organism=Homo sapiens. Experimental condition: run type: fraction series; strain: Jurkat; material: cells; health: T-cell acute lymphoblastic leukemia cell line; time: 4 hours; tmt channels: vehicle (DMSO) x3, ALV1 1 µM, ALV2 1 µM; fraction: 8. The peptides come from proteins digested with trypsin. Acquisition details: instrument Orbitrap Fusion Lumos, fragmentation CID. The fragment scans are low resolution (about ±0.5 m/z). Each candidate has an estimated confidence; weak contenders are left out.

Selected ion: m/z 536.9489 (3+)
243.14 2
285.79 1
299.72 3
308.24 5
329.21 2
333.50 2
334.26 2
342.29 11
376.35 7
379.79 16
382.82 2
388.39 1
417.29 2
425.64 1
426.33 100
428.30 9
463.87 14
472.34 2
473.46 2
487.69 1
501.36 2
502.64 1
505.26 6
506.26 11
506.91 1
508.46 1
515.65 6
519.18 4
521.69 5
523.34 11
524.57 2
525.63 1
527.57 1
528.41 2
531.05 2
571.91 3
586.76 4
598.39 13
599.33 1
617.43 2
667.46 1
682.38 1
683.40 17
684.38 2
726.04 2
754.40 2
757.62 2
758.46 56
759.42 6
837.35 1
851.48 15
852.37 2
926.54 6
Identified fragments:
376.35,y1
523.34,y2
683.40,y3
342.29,y3^2
851.48,y5
426.33,y5^2
506.26,y6^2
598.39,b4
299.72,b4^2
758.46,b5
379.79,b5^2
428.30,b6^2
926.54,b7
463.87,b7^2
617.43,b9^2
505.26,y2-18
599.33,b4 13C
684.38,y3 13C
759.42,b5 13C
852.37,y5 13C
Matches: {"[TMT6plex]-TGPLC[Carbamidomethyl]PAC[Carbamidomethyl]M[Oxidation]K[TMT6plex]": "99%"}
Elemental formula: C62[13C]8H119N15[15N]2O19S3
Error: +0.6 ppm
Matched intensity: 82%
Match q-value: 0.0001
Source protein: DNA polymerase alpha catalytic subunit (POLA1, P09884)
Organism: Homo sapiens
Precursor neutral mass: 1607.825 Da
Order taken from the database: T1-L4